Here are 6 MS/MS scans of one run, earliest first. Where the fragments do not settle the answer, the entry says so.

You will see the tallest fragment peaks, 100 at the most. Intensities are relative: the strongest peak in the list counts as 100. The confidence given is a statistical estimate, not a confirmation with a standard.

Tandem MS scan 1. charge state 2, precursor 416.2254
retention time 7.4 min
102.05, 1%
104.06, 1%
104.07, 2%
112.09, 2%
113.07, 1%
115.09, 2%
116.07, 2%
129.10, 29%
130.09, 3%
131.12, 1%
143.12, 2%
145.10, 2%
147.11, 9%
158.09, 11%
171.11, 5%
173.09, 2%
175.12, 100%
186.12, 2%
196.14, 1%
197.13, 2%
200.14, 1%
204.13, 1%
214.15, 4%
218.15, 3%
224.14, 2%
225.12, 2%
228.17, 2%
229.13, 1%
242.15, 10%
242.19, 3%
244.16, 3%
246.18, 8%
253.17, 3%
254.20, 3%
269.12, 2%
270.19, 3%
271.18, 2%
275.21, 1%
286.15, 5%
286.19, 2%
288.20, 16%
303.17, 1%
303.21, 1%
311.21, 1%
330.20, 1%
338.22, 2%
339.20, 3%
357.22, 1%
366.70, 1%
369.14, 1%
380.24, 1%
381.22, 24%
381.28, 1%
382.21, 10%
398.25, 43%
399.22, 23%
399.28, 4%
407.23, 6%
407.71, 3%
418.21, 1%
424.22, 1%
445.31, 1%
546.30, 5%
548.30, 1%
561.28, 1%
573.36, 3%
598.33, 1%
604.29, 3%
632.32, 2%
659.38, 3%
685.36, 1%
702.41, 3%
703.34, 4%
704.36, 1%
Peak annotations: 147.11 [y1 +K] | 424.22 [y3 +NY] | 561.28 [y4 +H] | 632.32 [y5 +A] | 200.14 [b2 +KA] | 271.18 [b3 +A] | 129.10 [y1-H2O] | 130.09 [y1-NH3] | 253.17 [b3-H2O] | 407.23 [precursor-H2O²⁺] | 407.71 [precursor-NH3²⁺]
Leading candidate: KAAHNYK (low, 55%)

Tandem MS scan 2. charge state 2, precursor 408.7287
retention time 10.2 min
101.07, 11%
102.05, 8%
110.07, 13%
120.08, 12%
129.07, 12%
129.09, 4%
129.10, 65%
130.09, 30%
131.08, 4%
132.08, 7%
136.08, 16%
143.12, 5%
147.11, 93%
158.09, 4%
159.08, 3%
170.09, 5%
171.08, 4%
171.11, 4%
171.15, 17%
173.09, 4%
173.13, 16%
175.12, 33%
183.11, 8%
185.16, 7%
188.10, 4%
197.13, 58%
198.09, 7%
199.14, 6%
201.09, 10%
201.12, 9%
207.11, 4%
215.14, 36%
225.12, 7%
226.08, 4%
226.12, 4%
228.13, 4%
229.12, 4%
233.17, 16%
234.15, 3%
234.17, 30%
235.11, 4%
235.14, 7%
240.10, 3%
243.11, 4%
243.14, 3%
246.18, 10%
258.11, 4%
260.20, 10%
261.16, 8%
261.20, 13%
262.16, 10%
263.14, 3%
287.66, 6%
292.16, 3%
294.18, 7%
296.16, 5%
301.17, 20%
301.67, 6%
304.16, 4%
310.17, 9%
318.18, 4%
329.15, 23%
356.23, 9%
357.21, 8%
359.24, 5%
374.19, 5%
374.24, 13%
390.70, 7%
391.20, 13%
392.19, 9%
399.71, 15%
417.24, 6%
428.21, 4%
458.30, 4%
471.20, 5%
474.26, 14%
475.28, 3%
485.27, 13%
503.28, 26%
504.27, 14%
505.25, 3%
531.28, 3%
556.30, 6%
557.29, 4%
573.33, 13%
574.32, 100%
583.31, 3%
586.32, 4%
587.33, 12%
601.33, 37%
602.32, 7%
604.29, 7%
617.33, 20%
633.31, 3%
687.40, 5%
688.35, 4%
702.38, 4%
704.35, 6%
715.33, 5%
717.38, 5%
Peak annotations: 147.11 [y1 +K] | 246.18 [y2 +V] | 374.24 [y3 +Q] | 503.28 [y4 +E] | 574.32 [y5 +A] | 287.66 [y5²⁺] | 687.40 [y6 +I] | 243.14 [b2 +EI] | 129.10 [y1-H2O] | 130.09 [y1-NH3] | 356.23 [y3-H2O] | 357.21 [y3-NH3] | 485.27 [y4-H2O] | 556.30 [y5-H2O] | 557.29 [y5-NH3] | 225.12 [b2-H2O] | 296.16 [b3-H2O] | 102.05 [a1] | 215.14 [a2] | 329.15 [internal AEQ] | 428.21 [internal AEQV] | 101.07 [imm. Q]
Leading candidate: EIAEQVK (high, 95%)
Residues the ladder does not order: none

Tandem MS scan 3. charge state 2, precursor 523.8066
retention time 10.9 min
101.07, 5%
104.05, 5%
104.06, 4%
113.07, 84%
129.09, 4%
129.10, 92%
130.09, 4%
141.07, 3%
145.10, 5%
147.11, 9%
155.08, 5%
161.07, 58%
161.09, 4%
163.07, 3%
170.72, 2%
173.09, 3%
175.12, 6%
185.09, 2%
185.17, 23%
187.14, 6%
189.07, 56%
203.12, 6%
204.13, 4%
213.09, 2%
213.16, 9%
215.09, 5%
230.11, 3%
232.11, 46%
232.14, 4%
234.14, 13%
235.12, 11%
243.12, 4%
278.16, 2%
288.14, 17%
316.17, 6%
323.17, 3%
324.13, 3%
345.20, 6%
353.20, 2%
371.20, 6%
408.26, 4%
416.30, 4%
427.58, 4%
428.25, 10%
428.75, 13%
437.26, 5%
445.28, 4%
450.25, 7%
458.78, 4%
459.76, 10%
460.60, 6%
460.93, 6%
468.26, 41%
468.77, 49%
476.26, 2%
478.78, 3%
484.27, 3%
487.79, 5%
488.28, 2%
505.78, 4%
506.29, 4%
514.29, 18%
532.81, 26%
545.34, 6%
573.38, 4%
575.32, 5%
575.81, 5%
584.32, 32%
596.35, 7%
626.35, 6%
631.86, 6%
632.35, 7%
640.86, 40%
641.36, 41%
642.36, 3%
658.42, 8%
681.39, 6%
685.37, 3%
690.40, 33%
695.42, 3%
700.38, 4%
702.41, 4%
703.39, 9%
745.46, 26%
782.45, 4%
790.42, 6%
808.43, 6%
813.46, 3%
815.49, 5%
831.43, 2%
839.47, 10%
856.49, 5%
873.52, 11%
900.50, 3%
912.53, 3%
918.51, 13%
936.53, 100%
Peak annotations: none made
Leading candidate: unknown

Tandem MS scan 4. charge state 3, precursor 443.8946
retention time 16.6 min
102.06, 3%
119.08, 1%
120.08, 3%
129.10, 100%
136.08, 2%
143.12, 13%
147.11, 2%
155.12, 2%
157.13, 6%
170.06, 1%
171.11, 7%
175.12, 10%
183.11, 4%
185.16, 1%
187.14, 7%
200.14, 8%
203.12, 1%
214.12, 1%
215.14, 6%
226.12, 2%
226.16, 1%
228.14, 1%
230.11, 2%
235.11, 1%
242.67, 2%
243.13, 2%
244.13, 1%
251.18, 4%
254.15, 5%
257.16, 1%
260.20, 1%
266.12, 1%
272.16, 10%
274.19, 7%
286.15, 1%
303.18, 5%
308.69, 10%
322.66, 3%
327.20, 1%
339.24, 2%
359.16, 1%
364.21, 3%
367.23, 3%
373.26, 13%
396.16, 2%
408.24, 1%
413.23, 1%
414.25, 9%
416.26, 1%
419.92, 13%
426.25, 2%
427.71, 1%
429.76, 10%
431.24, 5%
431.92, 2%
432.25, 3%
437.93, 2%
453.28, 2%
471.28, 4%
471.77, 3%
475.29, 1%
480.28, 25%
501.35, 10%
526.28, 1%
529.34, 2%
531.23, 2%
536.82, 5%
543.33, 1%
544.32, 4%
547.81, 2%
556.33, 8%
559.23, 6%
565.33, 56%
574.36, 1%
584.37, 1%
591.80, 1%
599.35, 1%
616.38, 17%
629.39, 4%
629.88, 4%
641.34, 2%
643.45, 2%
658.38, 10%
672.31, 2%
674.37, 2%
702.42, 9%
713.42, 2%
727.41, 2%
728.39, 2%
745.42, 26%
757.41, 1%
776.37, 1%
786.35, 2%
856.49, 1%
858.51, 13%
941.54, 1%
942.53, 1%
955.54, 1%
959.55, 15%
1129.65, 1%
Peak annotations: 175.12 [y1 +R] | 303.18 [y2 +Q] | 431.24 [y3 +Q] | 544.32 [y4 +L] | 396.16 [b4] | 559.23 [b5 +Y] | 672.31 [b6 +I] | 786.35 [b7 +N] | 286.15 [y2-NH3] | 641.34 [y5-NH3] | 531.23 [a5] | 136.08 [imm. Y]
Leading candidate: SNHGYINLQQR (high, 90%)
Residues the ladder does not order: S1-G4
Another precursor seems to contribute: AKGLTLEDKVVR (3+), giving 200.14 [b2] | 257.16 [b3] | 274.19 [y2] | 373.26 [y3] | 501.35 [y4] | 584.37 [b6] | 616.38 [y5] | 713.42 [b7] | 745.42 [y6] | 858.51 [y7] | 959.55 [y8] | 1129.65 [y10]

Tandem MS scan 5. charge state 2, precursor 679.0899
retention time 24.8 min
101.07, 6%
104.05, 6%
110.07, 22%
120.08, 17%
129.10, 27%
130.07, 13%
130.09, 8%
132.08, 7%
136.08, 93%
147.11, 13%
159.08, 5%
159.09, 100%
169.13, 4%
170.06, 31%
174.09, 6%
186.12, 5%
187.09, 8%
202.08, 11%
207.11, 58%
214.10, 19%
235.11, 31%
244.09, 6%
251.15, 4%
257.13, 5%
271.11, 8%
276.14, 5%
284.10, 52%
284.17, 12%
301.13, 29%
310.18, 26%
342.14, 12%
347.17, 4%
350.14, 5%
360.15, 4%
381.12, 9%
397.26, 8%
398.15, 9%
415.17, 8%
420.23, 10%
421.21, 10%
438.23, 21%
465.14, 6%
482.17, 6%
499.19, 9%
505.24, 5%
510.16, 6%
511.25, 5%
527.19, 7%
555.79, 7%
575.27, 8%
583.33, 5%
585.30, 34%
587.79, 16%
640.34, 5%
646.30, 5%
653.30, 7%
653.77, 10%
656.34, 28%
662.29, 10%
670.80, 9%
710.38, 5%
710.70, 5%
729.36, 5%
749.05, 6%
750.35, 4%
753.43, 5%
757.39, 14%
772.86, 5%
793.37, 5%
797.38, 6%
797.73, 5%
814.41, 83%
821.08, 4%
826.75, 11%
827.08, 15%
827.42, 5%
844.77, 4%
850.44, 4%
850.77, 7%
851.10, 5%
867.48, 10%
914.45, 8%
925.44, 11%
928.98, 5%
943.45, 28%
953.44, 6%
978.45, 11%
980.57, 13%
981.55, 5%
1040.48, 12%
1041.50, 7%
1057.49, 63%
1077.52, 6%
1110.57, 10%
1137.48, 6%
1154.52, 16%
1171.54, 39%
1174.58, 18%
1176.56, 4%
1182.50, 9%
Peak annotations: none made
Leading candidate: no confident match

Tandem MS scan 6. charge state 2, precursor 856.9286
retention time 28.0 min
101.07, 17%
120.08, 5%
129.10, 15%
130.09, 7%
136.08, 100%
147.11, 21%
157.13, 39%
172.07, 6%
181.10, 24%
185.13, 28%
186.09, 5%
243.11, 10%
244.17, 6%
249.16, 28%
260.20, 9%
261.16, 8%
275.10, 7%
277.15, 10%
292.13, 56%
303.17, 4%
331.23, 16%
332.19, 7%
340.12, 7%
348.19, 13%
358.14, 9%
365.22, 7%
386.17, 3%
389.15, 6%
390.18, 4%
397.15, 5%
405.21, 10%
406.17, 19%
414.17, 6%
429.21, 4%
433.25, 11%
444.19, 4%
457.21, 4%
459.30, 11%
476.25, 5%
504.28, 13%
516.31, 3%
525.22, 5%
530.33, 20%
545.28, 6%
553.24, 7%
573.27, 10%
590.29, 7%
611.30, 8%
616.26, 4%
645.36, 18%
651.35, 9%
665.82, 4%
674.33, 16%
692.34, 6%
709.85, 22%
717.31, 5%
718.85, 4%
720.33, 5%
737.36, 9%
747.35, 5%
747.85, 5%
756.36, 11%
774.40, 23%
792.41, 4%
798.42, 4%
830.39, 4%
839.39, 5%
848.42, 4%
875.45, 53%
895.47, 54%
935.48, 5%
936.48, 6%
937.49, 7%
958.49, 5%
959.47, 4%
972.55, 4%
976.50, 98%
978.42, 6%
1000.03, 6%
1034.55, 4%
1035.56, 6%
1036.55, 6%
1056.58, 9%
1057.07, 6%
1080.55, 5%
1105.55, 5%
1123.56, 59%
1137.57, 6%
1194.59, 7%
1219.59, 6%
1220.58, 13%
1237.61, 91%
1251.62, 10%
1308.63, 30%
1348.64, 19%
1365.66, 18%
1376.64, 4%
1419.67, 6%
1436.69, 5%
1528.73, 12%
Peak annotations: 147.11 [y1 +K] | 260.20 [y2 +I] | 331.23 [y3 +A] | 459.30 [y4 +Q] | 530.33 [y5 +A] | 645.36 [y6 +D] | 774.40 [y7 +E] | 875.45 [y8 +T] | 976.50 [y9 +T] | 1123.56 [y10 +F] | 1237.61 [y11 +N] | 1365.66 [y12 +Q] | 1528.73 [y13 +Y] | 185.13 [b2 +AI] | 348.19 [b3 +Y] | 476.25 [b4 +Q] | 590.29 [b5 +N] | 737.36 [b6 +F] | 129.10 [y1-H2O] | 130.09 [y1-NH3] | 958.49 [y9-H2O] | 959.47 [y9-NH3] | 1105.55 [y10-H2O] | 1219.59 [y11-H2O] | 1220.58 [y11-NH3] | 1348.64 [y12-NH3] | 674.33 [y12-H2O²⁺] | 756.36 [y13-NH3²⁺] | 573.27 [b5-NH3] | 720.33 [b6-NH3] | 157.13 [a2] | 848.42 [precursor-NH3²⁺] | 243.11 [internal QN] | 249.16 [internal IY-CO] | 277.15 [internal IY] | 292.13 [internal YQ] | 386.17 [internal DAQA] | 390.18 [internal QNF] | 405.21 [internal IYQ] | 406.17 [internal YQN] | 553.24 [internal YQNF] | 101.07 [imm. Q] | 120.08 [imm. F] | 136.08 [imm. Y]
Leading candidate: AIYQNFTTEDAQAIK (very high, 99%)
Residues the ladder does not order: A1-I2

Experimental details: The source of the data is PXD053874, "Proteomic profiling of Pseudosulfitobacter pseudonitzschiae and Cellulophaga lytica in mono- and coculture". The study's record names Cellulophaga lytica and Pseudosulfitobacter pseudonitzschiae. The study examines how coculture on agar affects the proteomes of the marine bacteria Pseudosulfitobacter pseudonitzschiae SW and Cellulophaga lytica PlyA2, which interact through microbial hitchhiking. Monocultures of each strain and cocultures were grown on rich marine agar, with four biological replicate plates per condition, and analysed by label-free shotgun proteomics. The sample: material: cells from agar colonies; medium: RMAR agar (1.2% agar). The sample was digested using trypsin. Peptides were fragmented with HCD and the spectra were recorded on Orbitrap Exploris 480.